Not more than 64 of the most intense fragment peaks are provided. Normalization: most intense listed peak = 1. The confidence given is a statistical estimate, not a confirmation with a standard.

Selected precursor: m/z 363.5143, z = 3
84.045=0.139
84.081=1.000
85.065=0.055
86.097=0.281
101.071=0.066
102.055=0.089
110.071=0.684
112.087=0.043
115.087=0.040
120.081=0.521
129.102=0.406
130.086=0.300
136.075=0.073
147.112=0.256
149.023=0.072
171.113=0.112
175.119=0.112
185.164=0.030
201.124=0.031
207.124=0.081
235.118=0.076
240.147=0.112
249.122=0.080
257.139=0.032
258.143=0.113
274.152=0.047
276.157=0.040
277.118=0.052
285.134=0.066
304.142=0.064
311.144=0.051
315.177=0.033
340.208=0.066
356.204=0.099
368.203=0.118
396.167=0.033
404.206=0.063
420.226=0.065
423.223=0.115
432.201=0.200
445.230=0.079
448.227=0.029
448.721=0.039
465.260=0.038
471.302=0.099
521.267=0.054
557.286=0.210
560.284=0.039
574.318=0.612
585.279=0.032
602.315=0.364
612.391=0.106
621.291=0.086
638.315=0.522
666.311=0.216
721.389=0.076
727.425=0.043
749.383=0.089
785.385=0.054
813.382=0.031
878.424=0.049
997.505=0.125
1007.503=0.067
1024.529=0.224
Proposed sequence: M[Oxidation]RQPHFEK (confident, 99%)
Mods: oxidation on M1 | Formula: C47H73N15O13S | Monoisotopic mass: 1087.5233 Da | Error: -2.0 ppm | Matched intensity: 62% | Bond coverage: 6 of 7 | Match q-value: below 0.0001 | Neutral mass: 1087.521 Da | Order taken from the database: M1-R2
Ions assigned:
147.112 → y1
276.157 → y2
423.223 → y3
560.284 → y4
785.385 → y6
304.142 → b2
432.201 → b3
666.311 → b5
813.382 → b6
129.102 → y1-18
130.086 → y1-17
258.143 → y2-18
240.147 → b2-64
368.203 → b3-64
602.315 → b5-64
749.383 → b6-64
878.424 → b7-64
404.206 → a3
638.315 → a5
84.045 → imm. E-18
84.081 → imm. K-17
101.071 → imm. Q
102.055 → imm. E
110.071 → imm. H
112.087 → imm. R-17
120.081 → imm. F

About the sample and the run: The sample was prepared from Schistosoma mansoni. Recorded for this sample: material: male head; time: adult, 45 days after mouse infection; sex: male. Proteolytic enzyme: trypsin.